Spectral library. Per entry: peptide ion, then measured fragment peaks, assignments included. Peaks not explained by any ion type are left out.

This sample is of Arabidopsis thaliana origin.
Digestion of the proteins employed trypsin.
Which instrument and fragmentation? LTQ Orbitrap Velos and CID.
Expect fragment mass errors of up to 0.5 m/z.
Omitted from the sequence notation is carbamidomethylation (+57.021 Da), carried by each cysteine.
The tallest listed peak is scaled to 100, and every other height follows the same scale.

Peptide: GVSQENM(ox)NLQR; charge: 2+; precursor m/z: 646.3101
303.2	25 y2
416.2	15 y3
484.2	8 b5-NH3
530.3	33 y4
568.4	100 y9^2+
677.4	19 y5
678.3	8 y5 M+1
762.3	8 b7
774.4	9 y6-NH3
791.4	57 y6
792.4	21 y6 M+1
920.5	46 y7
921.4	20 y7 M+1
972.5	7 b9-NH3
989.5	7 b9
1117.4	9 b10
How sure: 99%